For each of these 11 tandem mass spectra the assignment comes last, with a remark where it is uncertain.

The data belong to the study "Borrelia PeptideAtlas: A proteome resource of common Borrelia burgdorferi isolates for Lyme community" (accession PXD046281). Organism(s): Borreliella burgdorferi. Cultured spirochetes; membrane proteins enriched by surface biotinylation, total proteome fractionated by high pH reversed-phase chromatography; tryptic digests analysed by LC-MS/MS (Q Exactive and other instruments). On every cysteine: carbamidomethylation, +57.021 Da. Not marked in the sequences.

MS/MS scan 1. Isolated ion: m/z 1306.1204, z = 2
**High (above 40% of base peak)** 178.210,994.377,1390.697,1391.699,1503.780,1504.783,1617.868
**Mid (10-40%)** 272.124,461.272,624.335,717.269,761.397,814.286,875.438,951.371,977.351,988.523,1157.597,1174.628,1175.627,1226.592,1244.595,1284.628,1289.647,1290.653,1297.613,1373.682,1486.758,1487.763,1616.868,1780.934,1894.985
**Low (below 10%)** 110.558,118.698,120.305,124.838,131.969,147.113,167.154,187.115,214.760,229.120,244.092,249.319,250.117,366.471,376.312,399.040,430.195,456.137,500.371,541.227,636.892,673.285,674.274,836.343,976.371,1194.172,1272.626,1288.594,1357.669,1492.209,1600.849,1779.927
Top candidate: no confident match

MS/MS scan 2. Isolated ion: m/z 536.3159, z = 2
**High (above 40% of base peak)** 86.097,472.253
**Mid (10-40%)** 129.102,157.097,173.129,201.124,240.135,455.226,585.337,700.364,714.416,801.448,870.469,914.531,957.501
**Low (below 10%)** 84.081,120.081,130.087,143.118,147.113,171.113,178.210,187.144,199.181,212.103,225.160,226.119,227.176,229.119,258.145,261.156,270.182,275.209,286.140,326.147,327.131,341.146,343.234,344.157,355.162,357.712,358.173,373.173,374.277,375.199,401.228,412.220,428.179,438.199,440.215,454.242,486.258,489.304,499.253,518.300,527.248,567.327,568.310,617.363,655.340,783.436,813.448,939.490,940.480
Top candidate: [Acetyl]-IISPQDVKK at M+2 (probable, 90%)
Elemental formula: C48H84N12O15
Explained intensity: 43%
Bond coverage: 8 of 8
Order not fixed by the main ion series: none
Ion assignments: 147.113 (y1 +K); 275.209 (y2 +K); 374.277 (y3 +V); 489.304 (y4 +D); 617.363 (y5 +Q); 714.416 (y6 +P); 357.712 (y6(2+)); 801.448 (y7 +S); 401.228 (y7(2+)); 914.531 (y8 +I); 129.102 (y1-H2O); 130.087 (y1-NH3); 783.436 (y7-H2O); 341.146 (int(PQD)); 428.179 (int(SPQD)); 440.215 (int(PQDV)); 568.310 (int(PQDVK)); 84.081 (immonium K-NH3); 86.097 (immonium L/I)

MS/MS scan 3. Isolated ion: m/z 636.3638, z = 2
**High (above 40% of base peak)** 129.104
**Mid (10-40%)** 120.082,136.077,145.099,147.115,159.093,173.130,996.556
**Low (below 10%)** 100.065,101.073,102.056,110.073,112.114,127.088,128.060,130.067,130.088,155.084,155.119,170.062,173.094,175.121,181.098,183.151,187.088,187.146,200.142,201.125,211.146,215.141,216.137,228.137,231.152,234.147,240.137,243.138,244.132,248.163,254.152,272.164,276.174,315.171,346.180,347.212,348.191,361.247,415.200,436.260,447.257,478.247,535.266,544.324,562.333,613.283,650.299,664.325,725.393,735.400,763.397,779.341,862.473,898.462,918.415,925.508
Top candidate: unassigned

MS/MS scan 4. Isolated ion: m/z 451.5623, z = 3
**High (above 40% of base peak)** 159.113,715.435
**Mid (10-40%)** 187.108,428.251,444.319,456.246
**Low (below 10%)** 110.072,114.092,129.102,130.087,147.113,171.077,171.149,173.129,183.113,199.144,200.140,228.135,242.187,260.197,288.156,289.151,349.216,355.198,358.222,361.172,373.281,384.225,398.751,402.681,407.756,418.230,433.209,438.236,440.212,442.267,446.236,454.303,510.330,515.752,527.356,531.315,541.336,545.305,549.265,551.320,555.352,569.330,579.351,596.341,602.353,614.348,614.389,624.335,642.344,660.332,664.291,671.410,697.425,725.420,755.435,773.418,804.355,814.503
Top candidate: no reliable match

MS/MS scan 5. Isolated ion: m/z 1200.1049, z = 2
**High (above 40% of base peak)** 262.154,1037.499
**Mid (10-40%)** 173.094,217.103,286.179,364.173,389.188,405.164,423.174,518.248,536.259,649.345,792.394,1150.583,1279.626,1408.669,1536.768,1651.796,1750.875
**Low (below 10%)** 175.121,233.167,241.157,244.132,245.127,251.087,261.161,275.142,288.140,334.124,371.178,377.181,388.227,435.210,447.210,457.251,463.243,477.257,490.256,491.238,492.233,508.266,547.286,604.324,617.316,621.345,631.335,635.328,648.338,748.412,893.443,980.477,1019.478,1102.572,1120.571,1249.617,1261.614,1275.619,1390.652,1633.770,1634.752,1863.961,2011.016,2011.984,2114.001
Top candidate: [Acetyl]-AICFLVDKEEIGSTGSTGLDSR at M+2 (confident, 99%)
Elemental formula: C101H165N27O38S
Explained intensity: 58%
Bond coverage: 17 of 21
Order not fixed by the main ion series: A1-C3, G15-S16, G18-L19
Ion assignments: 175.121 (y1 +R); 262.154 (y2 +S); 377.181 (y3 +D); 547.286 (y5 +GL); 648.338 (y6 +T); 792.394 (y8 +GS); 893.443 (y9 +T); 980.477 (y10 +S); 1037.499 (y11 +G); 1150.583 (y12 +I); 1279.626 (y13 +E); 1408.669 (y14 +E); 1536.768 (y15 +K); 1651.796 (y16 +D); 1750.875 (y17 +V); 1863.961 (y18 +L); 2011.016 (y19 +F); 245.127 (y2-NH3); 1019.478 (y11-H2O); 1261.614 (y13-H2O); 1390.652 (y14-H2O); 1633.770 (y16-H2O); 1634.752 (y16-NH3); 233.167 (int(FL-CO)); 244.132 (int(DK)); 261.161 (int(FL)); 649.345 (y6 isotope)

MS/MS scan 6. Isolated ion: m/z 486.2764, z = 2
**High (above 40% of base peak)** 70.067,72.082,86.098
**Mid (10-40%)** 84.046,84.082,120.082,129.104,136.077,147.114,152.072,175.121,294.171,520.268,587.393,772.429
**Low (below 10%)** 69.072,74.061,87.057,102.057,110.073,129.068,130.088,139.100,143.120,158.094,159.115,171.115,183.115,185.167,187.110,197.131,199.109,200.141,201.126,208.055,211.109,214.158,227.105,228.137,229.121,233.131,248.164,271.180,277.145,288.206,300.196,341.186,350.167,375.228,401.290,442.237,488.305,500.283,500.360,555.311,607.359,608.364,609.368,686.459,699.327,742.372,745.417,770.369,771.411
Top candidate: KN[Deamidated]PTEILR (confident, 99%)
Elemental formula: C42H74N12O14
Explained intensity: 37%
Bond coverage: 5 of 7
Order not fixed by the main ion series: K1-P3
Ion assignments: 175.121 (y1 +R); 288.206 (y2 +L); 401.290 (y3 +I); 341.186 (b3 +KN[Deamidated]P); 442.237 (b4 +T); 158.094 (y1-NH3); 271.180 (y2-NH3); 227.105 (b2-NH3); 70.067 (immonium P); 74.061 (immonium T); 84.046 (immonium E-H2O); 84.082 (immonium K-NH3); 86.098 (immonium L/I); 102.057 (immonium E)

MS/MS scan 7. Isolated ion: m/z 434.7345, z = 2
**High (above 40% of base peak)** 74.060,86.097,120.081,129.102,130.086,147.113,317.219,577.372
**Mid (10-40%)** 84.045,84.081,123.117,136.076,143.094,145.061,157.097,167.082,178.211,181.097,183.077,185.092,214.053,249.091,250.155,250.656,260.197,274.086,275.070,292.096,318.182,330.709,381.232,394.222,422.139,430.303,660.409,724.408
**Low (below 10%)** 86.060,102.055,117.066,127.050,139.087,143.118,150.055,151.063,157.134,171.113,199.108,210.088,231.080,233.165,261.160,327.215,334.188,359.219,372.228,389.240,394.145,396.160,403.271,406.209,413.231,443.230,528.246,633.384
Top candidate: [Acetyl]-TM[Oxidation]FLGLK at M+1 (probable, 90%)
Elemental formula: C40H66N8O11S
Explained intensity: 55%
Bond coverage: 6 of 6
Order not fixed by the main ion series: none
Ion assignments: 147.113 (y1 +K); 260.197 (y2 +L); 317.219 (y3 +G); 430.303 (y4 +L); 577.372 (y5 +F); 724.408 (y6 +M[Oxidation]); 129.102 (y1-H2O); 130.086 (y1-NH3); 660.409 (y6-CH4SO); 318.182 (int(FLG)); 74.060 (immonium T); 84.081 (immonium K-NH3); 86.097 (immonium L/I); 120.081 (immonium F)

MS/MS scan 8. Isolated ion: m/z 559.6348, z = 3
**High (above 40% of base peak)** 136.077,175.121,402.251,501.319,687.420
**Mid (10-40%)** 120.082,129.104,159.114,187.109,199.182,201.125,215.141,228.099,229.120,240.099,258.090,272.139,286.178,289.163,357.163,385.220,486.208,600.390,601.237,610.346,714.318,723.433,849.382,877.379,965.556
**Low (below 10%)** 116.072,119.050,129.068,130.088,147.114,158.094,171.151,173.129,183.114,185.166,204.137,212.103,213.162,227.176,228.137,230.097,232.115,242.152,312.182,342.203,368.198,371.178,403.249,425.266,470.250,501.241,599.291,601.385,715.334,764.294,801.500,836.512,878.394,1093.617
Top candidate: not identified

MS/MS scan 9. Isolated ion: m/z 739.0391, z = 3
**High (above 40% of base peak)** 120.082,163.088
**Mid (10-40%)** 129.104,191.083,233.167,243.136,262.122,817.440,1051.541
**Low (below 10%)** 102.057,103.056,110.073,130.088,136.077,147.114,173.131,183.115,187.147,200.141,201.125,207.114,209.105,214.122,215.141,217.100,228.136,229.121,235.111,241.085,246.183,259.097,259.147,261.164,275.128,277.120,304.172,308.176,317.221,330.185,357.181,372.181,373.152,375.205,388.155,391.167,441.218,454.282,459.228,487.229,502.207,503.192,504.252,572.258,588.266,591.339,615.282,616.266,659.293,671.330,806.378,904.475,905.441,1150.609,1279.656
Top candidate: [Acetyl]-FLEEFNLEVFSPEHHAVK at M+1 (likely, 75%) or [Acetyl]-FLEEFN[Deamidated]LEVFSPEHHAVK (unlikely, 25%)
A deamidated peptide is hard to tell from a heavier isotope of the unmodified one.
Ion assignments for the leading candidate: 147.114 (y1 +K); 246.183 (y2 +V); 317.221 (y3 +A); 454.282 (y4 +H); 591.339 (y5 +H); 817.440 (y7 +PE); 904.475 (y8 +S); 1051.541 (y9 +F); 1150.609 (y10 +V); 1279.656 (y11 +E); 129.104 (y1-H2O); 130.088 (y1-NH3); 308.176 (int(HAV)); 357.181 (int(NLE)); 372.181 (int(LEE)); 373.152 (int(EFN-H2O)); 375.205 (int(FNL)); 391.167 (int(EFN)); 504.252 (int(EFNL)); 572.258 (int(PEHHA)); 671.330 (int(PEHHAV)); 102.057 (immonium E); 110.073 (immonium H); 120.082 (immonium F)

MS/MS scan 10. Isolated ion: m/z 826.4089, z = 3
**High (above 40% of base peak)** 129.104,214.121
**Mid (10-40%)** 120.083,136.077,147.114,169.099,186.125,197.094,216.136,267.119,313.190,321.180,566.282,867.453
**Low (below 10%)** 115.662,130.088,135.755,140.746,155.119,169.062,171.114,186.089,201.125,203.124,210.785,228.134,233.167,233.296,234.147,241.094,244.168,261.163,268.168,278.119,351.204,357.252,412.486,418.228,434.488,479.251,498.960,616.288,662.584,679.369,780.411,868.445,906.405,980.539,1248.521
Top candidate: VNVMGQFESKNDFISTLSSASSK at M+1 (possible, 40%) or VNVMGQFESKN[Deamidated]DFISTLSSASSK (unlikely, 25%) or VNVMGQ[Deamidated]FESKNDFISTLSSASSK (unlikely, 20%)
Ion assignments for the leading candidate: 147.114 (y1 +K); 234.147 (y2 +S); 321.180 (y3 +S); 479.251 (y5 +SA); 566.282 (y6 +S); 679.369 (y7 +L); 780.411 (y8 +T); 867.453 (y9 +S); 980.539 (y10 +I); 214.121 (b2 +VN); 313.190 (b3 +V); 129.104 (y1-H2O); 130.088 (y1-NH3); 216.136 (y2-H2O); 197.094 (b2-NH3); 186.125 (a2); 186.089 (int(GQ)); 201.125 (int(IS)); 233.167 (int(FI-CO)); 261.163 (int(FI)); 120.083 (immonium F); 868.445 (y9 isotope)

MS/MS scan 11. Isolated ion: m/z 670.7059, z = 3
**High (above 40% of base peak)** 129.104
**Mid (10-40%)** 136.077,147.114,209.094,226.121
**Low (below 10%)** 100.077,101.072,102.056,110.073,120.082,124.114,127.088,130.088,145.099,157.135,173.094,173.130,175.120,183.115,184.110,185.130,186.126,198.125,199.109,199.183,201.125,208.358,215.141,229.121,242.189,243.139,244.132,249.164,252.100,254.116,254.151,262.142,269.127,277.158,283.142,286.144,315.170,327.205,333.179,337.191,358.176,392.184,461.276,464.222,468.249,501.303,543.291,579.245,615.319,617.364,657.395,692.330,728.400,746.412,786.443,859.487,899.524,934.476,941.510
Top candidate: unassigned